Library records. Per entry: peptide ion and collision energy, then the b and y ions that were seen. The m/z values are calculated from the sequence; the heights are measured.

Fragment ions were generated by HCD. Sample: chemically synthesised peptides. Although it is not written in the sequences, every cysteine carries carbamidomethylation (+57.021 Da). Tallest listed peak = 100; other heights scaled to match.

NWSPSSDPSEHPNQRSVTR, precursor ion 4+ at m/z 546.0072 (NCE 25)
301.130	33	b2+
388.162	9	b3+
469.908	29	y12+++
479.265	5	y8++
508.250	2	y13+++
537.261	5	y14+++
547.794	5	y9++
566.271	9	y15+++
598.622	100	y16+++
612.316	1	y10++
627.633	99	y17+++
655.832	2	y11++
704.358	35	y12++
761.871	5	y13++
805.388	9	y14++
848.904	18	y15++
897.430	2	y16++

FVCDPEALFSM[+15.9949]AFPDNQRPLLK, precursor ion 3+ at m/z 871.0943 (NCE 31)
147.113	10	y1+
247.144	43	b2+
260.197	5	y2+
407.175	16	b3+
434.772	3	y7++
470.334	14	y4+
522.202	10	b4+
540.812	14	y9++
626.435	6	y5+
723.382	3	y12++
748.297	3	b6+
754.493	3	y6+
766.898	7	y13++
819.334	4	b7+
840.432	14	y14++
868.536	21	y7+
896.974	5	y15++
932.493	13	y16++
983.563	5	y8+
997.014	4	y17++
1045.541	43	y18++
1079.487	2	b9+
1080.616	100	y9+
1103.054	8	y19++
1183.069	13	y20++
1227.684	20	y10+
1298.722	16	y11+
1445.757	4	y12+
1532.789	10	y13+
1679.857	7	y14+

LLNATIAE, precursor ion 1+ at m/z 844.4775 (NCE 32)
148.060	5	y1+
219.098	22	y2+
227.175	57	b2+
332.182	7	y3+
341.218	100	b3+
412.255	47	b4+
433.229	10	y4+
504.266	3	y5+
513.303	60	b5+
626.387	16	b6+
697.424	7	b7+

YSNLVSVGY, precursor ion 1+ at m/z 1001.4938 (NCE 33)
182.081	4	y1+
239.103	11	y2+
251.103	13	b2+
338.171	5	y3+
365.146	100	b3+
425.203	3	y4+
478.230	63	b4+
524.271	2	y5+
577.298	19	b5+
664.330	13	b6+
763.398	3	b7+
820.420	3	b8+

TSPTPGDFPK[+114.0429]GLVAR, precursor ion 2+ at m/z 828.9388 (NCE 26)
175.119	2	y1+
189.087	2	b2+
246.156	2	y2+
345.224	2	y3+
387.187	6	b4+
515.330	3	y5+
635.849	100	y11++
656.289	2	b7+
686.373	4	y12++
734.899	81	y13++
757.468	1	y6+
778.415	7	y14++
803.357	2	b8+
854.521	13	y7+
1001.589	13	y8+
1116.616	1	y9+
1142.548	1	b10+
1173.637	5	y10+
1270.690	41	y11+
1371.738	4	y12+
1468.791	2	y13+

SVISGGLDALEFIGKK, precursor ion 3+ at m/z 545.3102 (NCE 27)
147.113	2	y1+
187.108	30	b2+
300.192	4	b3+
332.229	5	y3+
387.224	1	b4+
445.313	2	y4+
510.790	1	y9++
567.332	1	y10++
592.382	4	y5+
595.843	5	y11++
624.353	28	y12++
667.869	81	y13++
721.424	6	y6+
724.411	100	y14++
834.508	4	y7+
905.545	5	y8+
1020.572	7	y9+
1247.699	3	y12+
1334.731	1	y13+

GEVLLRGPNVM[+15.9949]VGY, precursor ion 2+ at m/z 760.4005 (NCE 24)
182.081	32	y1+
187.071	16	b2+
239.103	36	y2+
286.140	48	b3+
338.171	64	y3+
399.224	24	b4+
485.206	40	y4+
512.308	12	b5+
518.301	32	b10++
591.819	100	b11++
617.834	8	y11++
641.353	52	b12++
668.409	56	b6+
669.864	36	b13++
725.430	16	b7+
795.371	8	y7+
852.392	20	y8+
936.526	16	b9+
1008.493	20	y9+
1035.595	56	b10+
1121.577	20	y10+
1182.630	76	b11+
1234.661	12	y11+
1281.698	8	b12+
1338.720	4	b13+

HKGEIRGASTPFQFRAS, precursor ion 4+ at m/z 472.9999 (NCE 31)
106.050	3	y1+
266.161	6	b2+
333.188	4	y3+
425.238	3	b8++
426.722	6	y7++
468.754	8	b9++
480.257	37	y4+
519.278	100	b10++
571.638	1	b15+++
608.315	49	y5+
641.339	8	b12++
755.383	11	y6+
852.436	1	y7+

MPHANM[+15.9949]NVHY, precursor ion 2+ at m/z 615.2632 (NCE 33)
182.081	11	y1+
229.101	5	b2+
319.140	97	y2+
366.159	22	b3+
406.663	4	b7++
418.208	8	y3+
437.197	11	b4+
501.217	100	y8++
524.726	10	b9++
549.743	45	y9++
679.287	5	y5+
793.330	25	y6+
812.318	18	b7+
864.367	44	y7+
911.386	31	b8+
1001.426	27	y8+
1098.479	6	y9+

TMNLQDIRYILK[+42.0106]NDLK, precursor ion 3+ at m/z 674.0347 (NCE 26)
147.113	2	y1+
233.095	10	b2+
260.197	5	y2+
347.138	7	b3+
460.222	1	b4+
568.282	2	b9++
602.856	1	y9++
659.398	13	y10++
716.912	10	y11++
780.941	23	y12++
837.483	21	y13++
894.504	100	y14++
960.025	6	y15++